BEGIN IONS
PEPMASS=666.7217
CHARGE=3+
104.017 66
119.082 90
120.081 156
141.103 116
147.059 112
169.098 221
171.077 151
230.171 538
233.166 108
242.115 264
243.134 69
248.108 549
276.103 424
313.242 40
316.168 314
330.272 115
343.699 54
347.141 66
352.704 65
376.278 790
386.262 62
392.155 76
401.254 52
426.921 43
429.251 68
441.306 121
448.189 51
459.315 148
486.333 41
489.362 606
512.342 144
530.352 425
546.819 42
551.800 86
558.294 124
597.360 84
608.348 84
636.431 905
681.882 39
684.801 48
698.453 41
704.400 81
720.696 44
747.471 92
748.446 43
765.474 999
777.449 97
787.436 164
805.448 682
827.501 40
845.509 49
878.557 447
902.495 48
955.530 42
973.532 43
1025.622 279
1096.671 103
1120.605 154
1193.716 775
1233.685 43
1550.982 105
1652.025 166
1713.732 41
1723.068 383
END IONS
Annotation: [(376.278, "y1"), (489.362, "y2"), (636.431, "y3"), (765.474, "y4"), (878.557, "y5"), (1025.622, "y6"), (1096.671, "y7"), (1193.716, "y8"), (597.360, "y8 2+"), (1550.982, "y9"), (1652.025, "y10"), (1723.068, "y11"), (276.103, "b2"), (347.141, "b3"), (448.189, "b4"), (805.448, "b5"), (902.495, "b6"), (973.532, "b7"), (1120.605, "b8"), (1233.685, "b9"), (747.471, "y4-H2O"), (748.446, "y4-NH3"), (787.436, "b5-H2O"), (955.530, "b7-H2O"), (551.800, "b8-H2O 2+"), (608.348, "b9-H2O 2+"), (248.108, "a2"), (777.449, "a5"), (141.103, "internal-PA-CO"), (169.098, "internal-PA"), (243.134, "internal-LE"), (316.168, "internal-PAF"), (429.251, "internal-PAFL"), (441.306, "internal-TK(tmt)-H2O"), (459.315, "internal-TK(tmt)"), (512.342, "internal-ATK(tmt)-H2O"), (530.352, "internal-ATK(tmt)"), (558.294, "internal-PAFLE"), (704.400, "internal-C(pam)ATK(tmt)"), (120.081, "imm(F)"), (230.171, "whole tag")]
Top hit: TC(pam)ATK(tmt)PAFLEFLK(tmt)
Reliability: 99%
Chemical formula: C88[13C]8H154N18[15N]2O23S
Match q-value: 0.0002

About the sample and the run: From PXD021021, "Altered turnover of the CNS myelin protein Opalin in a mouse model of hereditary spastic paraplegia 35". Organism: Mus musculus. Recorded for this sample: material: brain myelin; mixed conditions: wild type and FA2H knockout at 6, 13 and 17 months. Proteins were proteolysed with trypsin. Spectrometer: LTQ Orbitrap Velos. Peaks come from MaxQuant's processed lists, in which most multiply charged fragments are given as 1+.